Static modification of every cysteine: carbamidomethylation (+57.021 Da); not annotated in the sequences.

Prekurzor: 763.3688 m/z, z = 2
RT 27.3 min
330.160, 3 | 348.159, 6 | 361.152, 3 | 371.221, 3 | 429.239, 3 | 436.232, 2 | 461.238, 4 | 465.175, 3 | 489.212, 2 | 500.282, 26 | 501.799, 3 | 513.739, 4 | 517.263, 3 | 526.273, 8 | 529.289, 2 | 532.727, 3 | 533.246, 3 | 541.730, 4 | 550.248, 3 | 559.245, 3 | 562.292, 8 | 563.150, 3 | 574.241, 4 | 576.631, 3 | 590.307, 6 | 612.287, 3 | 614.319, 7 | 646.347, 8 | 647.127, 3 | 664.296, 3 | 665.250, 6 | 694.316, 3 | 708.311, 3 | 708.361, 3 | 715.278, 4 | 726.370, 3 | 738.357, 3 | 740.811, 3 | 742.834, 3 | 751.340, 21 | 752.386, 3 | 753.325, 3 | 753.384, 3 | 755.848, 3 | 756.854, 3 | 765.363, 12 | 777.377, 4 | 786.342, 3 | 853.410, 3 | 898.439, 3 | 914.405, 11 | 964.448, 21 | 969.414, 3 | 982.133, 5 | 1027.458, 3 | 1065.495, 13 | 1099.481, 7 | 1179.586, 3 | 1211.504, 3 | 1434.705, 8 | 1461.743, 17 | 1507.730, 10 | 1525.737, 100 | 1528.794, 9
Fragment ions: 348.159 b3; 461.238 b4; 465.175 internal-PDHD; 500.282 y4; 513.739 b9^2+; 533.246 y9^2+; 562.292 b5; 646.347 y11^2+; 964.448 y8; 1065.495 y9; 1525.737 p
Best hit: M[+15.9949]SLLTPDHDPVER
Estimated confidence: very likely, 90%
PTMs: oxidation on M1; Chemical formula: C64H104N18O23S; Calculated monoisotopic mass: 1524.7242 Da; Intensity explained: 44%; Backbone bonds with an ion: 5 of 12; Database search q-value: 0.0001; Protein: histidine kinase (phoR, A0A0H3C6G0); Location: 365-377; Organism: Caulobacter vibrioides; Precursor neutral mass: 1524.723 Da; Order not fixed by the main ion series: M1-S2, P6-D9, P10-R13

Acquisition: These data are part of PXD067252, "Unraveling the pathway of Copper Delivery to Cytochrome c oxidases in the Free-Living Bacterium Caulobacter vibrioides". Derived from Caulobacter vibrioides NA1000. The sample: strain: NA1000; material: whole cells. Digested with trypsin. Mass spectrometer used: timsTOF Pro.